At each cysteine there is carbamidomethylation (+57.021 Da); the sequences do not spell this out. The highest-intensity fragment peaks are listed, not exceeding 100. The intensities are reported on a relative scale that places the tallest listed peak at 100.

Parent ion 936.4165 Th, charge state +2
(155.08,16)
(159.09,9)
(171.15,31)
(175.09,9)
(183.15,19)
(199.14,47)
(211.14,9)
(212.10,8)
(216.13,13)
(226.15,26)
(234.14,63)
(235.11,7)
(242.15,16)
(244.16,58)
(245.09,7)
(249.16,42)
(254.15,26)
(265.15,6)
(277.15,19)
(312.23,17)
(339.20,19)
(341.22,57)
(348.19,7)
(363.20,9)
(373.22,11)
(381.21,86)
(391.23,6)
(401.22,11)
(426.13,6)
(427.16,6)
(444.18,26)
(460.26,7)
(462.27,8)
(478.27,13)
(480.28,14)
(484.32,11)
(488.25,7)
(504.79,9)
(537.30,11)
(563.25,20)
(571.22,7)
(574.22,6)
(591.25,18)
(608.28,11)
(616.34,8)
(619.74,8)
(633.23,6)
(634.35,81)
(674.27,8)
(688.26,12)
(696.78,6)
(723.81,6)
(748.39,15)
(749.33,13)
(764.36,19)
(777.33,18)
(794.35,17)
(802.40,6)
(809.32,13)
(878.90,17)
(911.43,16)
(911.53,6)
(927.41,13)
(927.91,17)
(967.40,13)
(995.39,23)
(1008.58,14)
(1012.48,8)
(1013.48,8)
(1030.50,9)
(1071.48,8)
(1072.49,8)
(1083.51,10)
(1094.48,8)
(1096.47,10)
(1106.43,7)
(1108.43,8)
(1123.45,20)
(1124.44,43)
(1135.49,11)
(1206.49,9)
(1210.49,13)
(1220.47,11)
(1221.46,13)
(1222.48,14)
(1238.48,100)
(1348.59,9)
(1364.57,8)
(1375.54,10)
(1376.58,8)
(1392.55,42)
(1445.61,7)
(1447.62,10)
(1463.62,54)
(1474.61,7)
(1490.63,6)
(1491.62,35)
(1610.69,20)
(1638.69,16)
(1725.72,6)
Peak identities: 155.08 (internal PG), 159.09 (immonium W), 212.10 (internal NP), 216.13 (y2-H2O), 234.14 (y2), 235.11 (internal FS), 254.15 (internal PGV), 363.20 (y3-H2O), 381.21 (y3), 401.22 (internal PGVF), 427.16 (b4-NH3), 444.18 (b4), 462.27 (y4-H2O), 480.28 (y4), 488.25 (internal PGVFS), 537.30 (y5), 563.25 (a5), 574.22 (b5-NH3), 591.25 (b5), 616.34 (y6-H2O), 619.74 (b9²⁺), 634.35 (y6), 688.26 (b11-NH3²⁺), 696.78 (b11²⁺), 748.39 (y7), 749.33 (a6), 777.33 (b6), 878.90 (y14²⁺), 927.41 (parent-H2O²⁺), 927.91 (parent-NH3²⁺), 967.40 (a7), 995.39 (b7), 1106.43 (b8-H2O), 1124.44 (b8), 1210.49 (a9), 1220.47 (b9-H2O), 1221.46 (b9-NH3), 1238.48 (b9), 1392.55 (b11), 1463.62 (a12), 1491.62 (b12), 1610.69 (a13), 1638.69 (b13), 1725.72 (b14)
Ranking:
  DGDRFWW[Dioxidation]ENPGVFSK | possible
  DGDRFW[Dioxidation]WENPGVFSK | possible
Taxon: Mus musculus

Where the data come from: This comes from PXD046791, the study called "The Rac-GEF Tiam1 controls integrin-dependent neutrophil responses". Sample from Mus musculus. The study asks how the Rac-GEF Tiam1 controls neutrophil adhesion, migration and effector responses. Proteins binding nucleotide-free GST-Rac1-G15A were pulled down from fMLP-stimulated wild type and Tiam1 knockout mouse neutrophils and identified by mass spectrometry. Conditions of this sample: material: neutrophils; treatment: fMLP; bait GST-Rac1-G15A; extract: GST-Rac1-G15A pull-down, high-pH reversed-phase fractions. Enzymatic digestion was performed using trypsin. Which instrument and fragmentation? Orbitrap Fusion Lumos and HCD.